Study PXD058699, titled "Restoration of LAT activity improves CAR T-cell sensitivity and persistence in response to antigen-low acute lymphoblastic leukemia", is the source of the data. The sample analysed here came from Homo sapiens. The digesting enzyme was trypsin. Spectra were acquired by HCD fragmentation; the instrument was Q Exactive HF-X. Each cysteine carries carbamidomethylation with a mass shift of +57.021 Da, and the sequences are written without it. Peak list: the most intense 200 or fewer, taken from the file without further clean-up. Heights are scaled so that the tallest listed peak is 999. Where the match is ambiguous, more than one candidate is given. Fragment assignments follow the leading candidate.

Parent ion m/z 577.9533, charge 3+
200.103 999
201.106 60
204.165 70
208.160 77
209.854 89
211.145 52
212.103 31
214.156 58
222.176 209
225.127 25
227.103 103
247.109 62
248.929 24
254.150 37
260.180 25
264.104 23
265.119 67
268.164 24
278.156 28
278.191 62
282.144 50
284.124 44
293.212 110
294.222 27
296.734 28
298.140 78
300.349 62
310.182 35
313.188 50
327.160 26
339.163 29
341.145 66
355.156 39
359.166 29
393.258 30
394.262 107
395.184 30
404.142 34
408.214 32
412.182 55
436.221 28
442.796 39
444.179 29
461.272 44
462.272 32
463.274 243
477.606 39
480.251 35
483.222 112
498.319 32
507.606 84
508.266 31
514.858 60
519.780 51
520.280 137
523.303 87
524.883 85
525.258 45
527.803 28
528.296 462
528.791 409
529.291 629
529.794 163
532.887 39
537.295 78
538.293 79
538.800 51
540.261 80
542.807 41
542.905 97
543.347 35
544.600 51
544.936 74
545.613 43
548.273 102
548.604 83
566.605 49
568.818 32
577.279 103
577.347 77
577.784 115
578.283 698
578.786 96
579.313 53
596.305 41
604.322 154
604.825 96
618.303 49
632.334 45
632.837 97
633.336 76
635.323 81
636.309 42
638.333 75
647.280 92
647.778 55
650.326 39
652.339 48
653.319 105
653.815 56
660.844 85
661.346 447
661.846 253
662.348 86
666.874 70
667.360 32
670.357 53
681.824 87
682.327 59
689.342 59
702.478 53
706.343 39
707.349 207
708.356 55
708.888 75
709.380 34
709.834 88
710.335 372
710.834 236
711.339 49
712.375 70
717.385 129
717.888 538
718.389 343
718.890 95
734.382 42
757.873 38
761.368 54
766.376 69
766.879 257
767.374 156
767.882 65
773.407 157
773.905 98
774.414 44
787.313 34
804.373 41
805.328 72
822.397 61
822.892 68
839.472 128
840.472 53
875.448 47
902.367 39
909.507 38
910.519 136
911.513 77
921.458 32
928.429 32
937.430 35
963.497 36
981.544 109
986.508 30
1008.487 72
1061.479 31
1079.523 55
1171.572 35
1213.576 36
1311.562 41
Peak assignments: 222.176 [y2]; 293.212 [y3]; 394.262 [y4]; 523.303 [y5]; 638.333 [y6]; 805.328 [y7]; 1008.487 [y9]; 1079.523 [y10]; 540.261 [y10^2]; 681.824 [y13^2]; 710.335 [y14^2]; 766.879 [y15^2]; 200.103 [b2]; 313.188 [b3]; 204.165 [y2-18]; 787.313 [y7-18]; 839.472 [y8-98]; 981.544 [y10-98]; 604.322 [y12-98^2]; 632.837 [y13-98^2]; 661.346 [y14-98^2]; 717.888 [y15-98^2]; 757.873 [y15-18^2]; 822.397 [y16-17^2]; 909.507 [b10-18]; 212.103 [internal GGP]; 227.103 [internal PE]; 284.124 [internal GPE]; 298.140 [internal PEA]; 341.145 [internal GGPE]; 201.106 [b2 M+1]; 604.825 [y12-98^2 M+1]; 633.336 [y13-98^2 M+1]; 661.846 [y14-98^2 M+1]; 662.348 [y14-98^2 M+2]; 682.327 [y13^2 M+1]; 710.834 [y14^2 M+1]; 711.339 [y14^2 M+2]; 718.389 [y15-98^2 M+1]; 718.890 [y15-98^2 M+2]; 767.374 [y15^2 M+1]; 767.882 [y15^2 M+2]; 822.892 [y16-17^2 M+1]; 840.472 [y8-98 M+1]
Best candidate: AQLGGPEAAK[Label:2H(4)]S[Phospho]DETAAK[Label:2H(4)] (high, 99%)
Elemental formula: C68H107[2H]8N20O30P
Cleavages seen: 11 of 16
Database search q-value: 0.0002
From protein: Heat shock protein beta-1 (HSPB1, P04792)
Observed mass: 1730.838 Da
Stretches of unproven order: A1-Q2, G5-E7, A9-K10, A16-K17